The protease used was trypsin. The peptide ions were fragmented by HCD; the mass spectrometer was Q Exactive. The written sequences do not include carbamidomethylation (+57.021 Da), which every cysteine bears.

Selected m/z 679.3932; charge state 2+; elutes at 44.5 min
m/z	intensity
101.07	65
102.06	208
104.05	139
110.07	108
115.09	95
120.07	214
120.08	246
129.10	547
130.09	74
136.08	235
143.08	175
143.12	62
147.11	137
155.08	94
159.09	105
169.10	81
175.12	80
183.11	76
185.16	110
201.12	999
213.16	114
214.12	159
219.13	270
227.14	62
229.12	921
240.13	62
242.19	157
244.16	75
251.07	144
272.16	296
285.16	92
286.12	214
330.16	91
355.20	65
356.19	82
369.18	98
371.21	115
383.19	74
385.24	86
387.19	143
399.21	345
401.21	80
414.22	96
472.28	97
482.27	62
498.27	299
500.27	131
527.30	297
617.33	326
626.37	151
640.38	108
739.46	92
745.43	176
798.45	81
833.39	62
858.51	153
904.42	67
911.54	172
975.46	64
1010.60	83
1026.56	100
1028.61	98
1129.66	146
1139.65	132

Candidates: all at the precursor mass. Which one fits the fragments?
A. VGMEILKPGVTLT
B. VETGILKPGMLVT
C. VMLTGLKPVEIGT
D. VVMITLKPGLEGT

Choose B, VETGILKPGMLVT. Number of matched b and y ions: 1 for A, 13 for B, 1 for C and 2 for D.

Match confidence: high, 99%
Annotated peaks: [(120.07, "y1 +T"), (219.13, "y2 +V"), (617.33, "y6"), (745.43, "y7 +K"), (858.51, "y8 +L"), (1028.61, "y10 +GI"), (1129.66, "y11 +T"), (229.12, "b2 +VE"), (330.16, "b3 +T"), (387.19, "b4 +G"), (500.27, "b5 +I"), (1026.56, "b10"), (1139.65, "b11 +L"), (102.06, "y1-H2O"), (1010.60, "y10-H2O"), (369.18, "b4-H2O"), (201.12, "a2"), (472.28, "a5"), (155.08, "PG internal"), (185.16, "LV-CO internal"), (213.16, "LV internal"), (242.19, "LK internal"), (272.16, "TGI internal"), (286.12, "PGM internal"), (385.24, "TGIL internal"), (399.21, "PGML internal"), (401.21, "ETGI internal"), (414.22, "KPGM internal"), (498.27, "PGMLV internal"), (104.05, "imm(M)")]